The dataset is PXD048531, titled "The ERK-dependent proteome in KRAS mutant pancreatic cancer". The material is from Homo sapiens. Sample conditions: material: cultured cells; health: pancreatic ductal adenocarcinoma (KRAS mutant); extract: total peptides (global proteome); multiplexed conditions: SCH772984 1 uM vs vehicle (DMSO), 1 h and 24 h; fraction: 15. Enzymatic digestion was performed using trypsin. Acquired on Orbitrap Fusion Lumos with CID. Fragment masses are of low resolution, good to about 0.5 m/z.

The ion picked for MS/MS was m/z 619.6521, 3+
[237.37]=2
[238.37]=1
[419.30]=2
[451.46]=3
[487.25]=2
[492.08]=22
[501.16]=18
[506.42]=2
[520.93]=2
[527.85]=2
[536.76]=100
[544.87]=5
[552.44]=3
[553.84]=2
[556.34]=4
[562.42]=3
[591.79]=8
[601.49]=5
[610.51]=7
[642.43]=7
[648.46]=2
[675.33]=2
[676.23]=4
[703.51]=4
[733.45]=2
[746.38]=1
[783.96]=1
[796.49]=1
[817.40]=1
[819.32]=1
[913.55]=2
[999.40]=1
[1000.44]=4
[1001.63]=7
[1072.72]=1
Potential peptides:
1. [TMTpro]-QGNC[Carbamidomethyl]YLAALNC[Carbamidomethyl]LR (90%)
PTMs: a TMTpro tag on the N-terminus, carbamidomethylation on C4 and carbamidomethylation on C11
Elemental formula: C72[13C]7H130N22[15N]2O23S2
Monoisotopic mass: 1855.9358 Da
Precursor error: -0.7 ppm
Share of listed intensity explained: 9%
Bond coverage: 4 of 12
Source protein: Nuclear pore complex protein Nup160 (NUP160, Q12769)
Residues: 1121-1133
Species: Homo sapiens
Measured neutral mass: 1855.934 Da
Annotated peaks:
562.42: y4
817.40: y7
520.93: b6 2+
556.34: b7 2+
591.79: b8 2+
648.46: b9 2+